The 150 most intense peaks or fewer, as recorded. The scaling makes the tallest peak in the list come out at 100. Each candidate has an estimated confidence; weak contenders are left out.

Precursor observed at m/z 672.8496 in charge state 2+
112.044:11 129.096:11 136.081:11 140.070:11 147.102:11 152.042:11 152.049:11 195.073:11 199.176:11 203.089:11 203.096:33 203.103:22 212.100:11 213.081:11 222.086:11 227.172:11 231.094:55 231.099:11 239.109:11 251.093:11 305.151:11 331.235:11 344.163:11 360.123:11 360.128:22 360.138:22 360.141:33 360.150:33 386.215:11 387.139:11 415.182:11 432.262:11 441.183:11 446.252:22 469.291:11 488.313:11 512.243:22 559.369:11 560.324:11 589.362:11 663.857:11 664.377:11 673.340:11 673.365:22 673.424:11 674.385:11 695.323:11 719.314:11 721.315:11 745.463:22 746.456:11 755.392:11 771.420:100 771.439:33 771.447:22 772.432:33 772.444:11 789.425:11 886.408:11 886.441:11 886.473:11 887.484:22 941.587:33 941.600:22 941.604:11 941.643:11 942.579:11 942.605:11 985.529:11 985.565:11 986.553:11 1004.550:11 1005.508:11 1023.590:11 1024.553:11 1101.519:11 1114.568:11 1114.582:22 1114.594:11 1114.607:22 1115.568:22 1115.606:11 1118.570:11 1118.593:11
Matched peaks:
a2 203.103
b2 231.099
y3 331.235
b3 360.141
y7^2 386.215
int DIDA 415.182
y4 446.252
y7 771.420
y8 886.441
y9 985.529
y10 1114.568
Proposed peptide: TEEVDPDIDAIK
Assignment confidence: 0.90
Molecular formula: C57H93N13O24
Calculated mass: 1343.6456 Da
Precursor mass error: +29.0 ppm
Cleavages seen: 6 of 11
Protein: Kinesin-like protein FLA10 (FLA10, P46869)
Taxon: Chlamydomonas reinhardtii
Observed mass: 1343.685 Da
Order not shown by the fragments: T1-E2, P6-I8, A10-K12

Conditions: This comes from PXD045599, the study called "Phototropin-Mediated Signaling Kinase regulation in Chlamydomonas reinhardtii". organism=Chlamydomonas reinhardtii. enzyme=trypsin. Instrument = TripleTOF 5600.